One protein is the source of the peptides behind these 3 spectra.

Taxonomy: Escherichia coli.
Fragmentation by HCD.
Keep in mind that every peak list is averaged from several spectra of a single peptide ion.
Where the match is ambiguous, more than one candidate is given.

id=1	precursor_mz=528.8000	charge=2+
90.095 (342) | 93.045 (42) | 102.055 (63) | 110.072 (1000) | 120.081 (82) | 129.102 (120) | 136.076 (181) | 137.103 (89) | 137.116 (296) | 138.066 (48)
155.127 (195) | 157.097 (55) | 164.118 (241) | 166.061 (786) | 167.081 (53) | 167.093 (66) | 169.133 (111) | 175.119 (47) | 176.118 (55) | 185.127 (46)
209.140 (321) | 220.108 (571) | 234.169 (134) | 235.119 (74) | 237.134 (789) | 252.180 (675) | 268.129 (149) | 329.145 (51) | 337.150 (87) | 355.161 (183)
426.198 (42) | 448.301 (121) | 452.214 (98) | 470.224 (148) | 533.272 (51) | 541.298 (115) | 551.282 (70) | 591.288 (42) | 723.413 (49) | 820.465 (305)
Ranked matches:
- VHPSTSPVPK[Label:13C(6)15N(2)] (confident)
Labelled peaks:
  110.072 imm(H)
  137.116 y1-H2O
  155.127 y1
  209.140 a2
  234.169 y2-H2O
  235.119 internal HP
  237.134 b2
  252.180 y2
  448.301 y4
  470.224 internal PSTSP
  591.288 b6-H2O
  723.413 y7
  820.465 y8

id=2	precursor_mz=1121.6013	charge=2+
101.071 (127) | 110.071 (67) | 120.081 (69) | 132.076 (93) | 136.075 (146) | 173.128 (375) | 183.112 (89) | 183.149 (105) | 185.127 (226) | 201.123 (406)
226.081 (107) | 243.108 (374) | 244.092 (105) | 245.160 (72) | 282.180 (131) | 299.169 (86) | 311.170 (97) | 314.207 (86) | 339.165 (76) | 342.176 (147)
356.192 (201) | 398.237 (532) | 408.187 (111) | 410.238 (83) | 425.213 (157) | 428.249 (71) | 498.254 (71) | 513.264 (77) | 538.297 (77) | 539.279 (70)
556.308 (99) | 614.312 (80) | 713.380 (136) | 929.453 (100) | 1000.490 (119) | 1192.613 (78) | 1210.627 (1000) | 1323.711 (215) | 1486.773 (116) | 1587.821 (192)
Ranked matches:
- TVINQVTYLPIASEVTDVNR[Label:13C(6)15N(4)] (confident)
Labelled peaks:
  101.071 imm(Q)
  136.075 imm(Y)
  173.128 a2
  183.112 b2-H2O
  185.127 y1
  201.123 b2
  243.108 internal NQ
  282.180 internal PIA
  299.169 y2
  314.207 b3
  342.176 internal NQV
  356.192 internal INQ
  398.237 y3
  410.238 b4-H2O
  428.249 b4
  498.254 internal PIASE
  513.264 y4
  538.297 b5-H2O
  539.279 b5-NH3
  556.308 b5
  614.312 y5
  713.380 y6
  929.453 y8
  1000.490 y9
  1192.613 y11-H2O
  1210.627 y11
  1323.711 y12
  1486.773 y13
  1587.821 y14

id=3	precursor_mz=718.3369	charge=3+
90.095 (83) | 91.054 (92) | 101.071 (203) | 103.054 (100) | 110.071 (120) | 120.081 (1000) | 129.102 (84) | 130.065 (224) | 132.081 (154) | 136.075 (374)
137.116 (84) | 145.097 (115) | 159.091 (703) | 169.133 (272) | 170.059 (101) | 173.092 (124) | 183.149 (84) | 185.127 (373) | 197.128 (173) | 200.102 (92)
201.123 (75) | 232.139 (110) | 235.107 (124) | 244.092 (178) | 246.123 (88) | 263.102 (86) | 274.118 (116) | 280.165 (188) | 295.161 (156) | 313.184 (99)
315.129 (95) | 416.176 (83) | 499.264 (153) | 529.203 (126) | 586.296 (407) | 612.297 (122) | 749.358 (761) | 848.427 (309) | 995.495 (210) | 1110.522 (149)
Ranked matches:
- WSDGTPVTAQDFVYSWQR[Label:13C(6)15N(4)] (confident)
Labelled peaks:
  101.071 imm(Q)
  120.081 imm(F)
  136.075 imm(Y)
  145.097 internal TA-CO
  159.091 imm(W)
  169.133 internal PV-CO
  173.092 internal TA
  185.127 y1
  197.128 internal PV
  200.102 internal AQ
  201.123 internal VT
  235.107 internal DF-CO
  244.092 internal QD
  246.123 a2
  263.102 internal DF
  274.118 b2
  313.184 y2
  315.129 internal AQD
  416.176 internal TAQD
  499.264 y3
  529.203 b5-H2O
  586.296 y4
  612.297 internal PVTAQD
  749.358 y5
  848.427 y6
  995.495 y7
  1110.522 y8

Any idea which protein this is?
Periplasmic oligopeptide-binding protein OppA (oppA, P23843).

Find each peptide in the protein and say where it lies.
WSDGTPVTAQDFVYSWQR (108-125), VHPSTSPVPK (186-195), TVINQVTYLPIASEVTDVNR (242-261).

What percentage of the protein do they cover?
48 of 543 amino acid residues (9%).